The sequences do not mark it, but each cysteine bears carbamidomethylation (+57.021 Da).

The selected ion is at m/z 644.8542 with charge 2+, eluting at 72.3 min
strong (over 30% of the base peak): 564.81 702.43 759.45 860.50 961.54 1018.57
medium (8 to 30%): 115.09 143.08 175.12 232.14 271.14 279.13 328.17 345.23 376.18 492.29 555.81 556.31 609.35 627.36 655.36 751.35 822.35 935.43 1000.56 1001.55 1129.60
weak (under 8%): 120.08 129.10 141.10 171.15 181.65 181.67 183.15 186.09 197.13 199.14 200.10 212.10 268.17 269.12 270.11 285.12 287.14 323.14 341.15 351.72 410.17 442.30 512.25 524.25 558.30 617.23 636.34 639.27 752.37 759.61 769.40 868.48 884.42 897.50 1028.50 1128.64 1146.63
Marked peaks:
* 115.09 = a2
* 120.08 = imm(F)
* 143.08 = b2
* 175.12 = y1
* 186.09 = int. QG
* 200.10 = int. AQ
* 232.14 = y2
* 268.17 = int. GPL
* 269.12 = int. QGT-H2O
* 271.14 = b3
* 287.14 = int. QGT
* 345.23 = y3
* 351.72 = y6++
* 492.29 = y4
* 512.25 = b6-H2O
* 564.81 = y11-H2O++
* 636.34 = parent-NH3++
* 702.43 = y6
* 759.45 = y7
* 860.50 = y8
* 961.54 = y9
* 1000.56 = y10-H2O
* 1001.55 = y10-NH3
* 1018.57 = y10
* 1129.60 = y11-NH3
* 1146.63 = y11
Best candidate: AAQGTTGPLFIGR - 0.99
Modifications: none
Molecular formula: C57H93N17O17
Precursor error: +0.2 ppm
Bonds covered: 10 of 12
Order not shown by the fragments: P8-L9

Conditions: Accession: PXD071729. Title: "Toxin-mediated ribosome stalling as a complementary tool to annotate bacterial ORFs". The sample comes from Mycobacterium tuberculosis H37Rv. The proteins had been digested by trypsin. The data come from Orbitrap Eclipse.